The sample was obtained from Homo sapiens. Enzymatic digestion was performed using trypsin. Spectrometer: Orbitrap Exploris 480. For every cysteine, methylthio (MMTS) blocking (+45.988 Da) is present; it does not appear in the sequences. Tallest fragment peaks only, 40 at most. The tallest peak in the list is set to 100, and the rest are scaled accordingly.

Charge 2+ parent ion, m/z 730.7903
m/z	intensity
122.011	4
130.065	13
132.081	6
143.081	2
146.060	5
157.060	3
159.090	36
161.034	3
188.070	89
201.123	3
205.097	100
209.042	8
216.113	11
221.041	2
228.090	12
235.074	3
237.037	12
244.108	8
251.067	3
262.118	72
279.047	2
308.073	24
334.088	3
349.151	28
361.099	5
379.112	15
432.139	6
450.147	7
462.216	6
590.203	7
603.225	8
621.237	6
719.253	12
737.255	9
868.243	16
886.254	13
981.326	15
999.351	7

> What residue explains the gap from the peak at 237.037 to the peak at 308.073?
Difference 71.036, in line with alanine (A) (residue mass 71.037).

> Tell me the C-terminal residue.
W = tryptophan.

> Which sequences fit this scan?
SCAAAGTECLISGW
Estimated confidence: firm
Also possible: none close

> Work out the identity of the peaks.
{"internal AA": 143.081, "W immonium": 159.090, "internal IS": 201.123, "y1": 205.097, "a2": 209.042, "internal CA": 221.041, "b2": 237.037, "y2-H2O": 244.108, "y2": 262.118, "internal EC": 279.047, "b3": 308.073, "y3": 349.151, "b4-H2O": 361.099, "b4": 379.112, "b5-H2O": 432.139, "b5": 450.147, "b7-H2O": 590.203, "b8-H2O": 719.253, "b8": 737.255, "b9-H2O": 868.243, "b9": 886.254, "b10-H2O": 981.326, "b10": 999.351}

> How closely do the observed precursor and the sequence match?
Calculation gives m/z 730.7875, hence an error of +3.9 ppm.

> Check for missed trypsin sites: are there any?
No missed sites.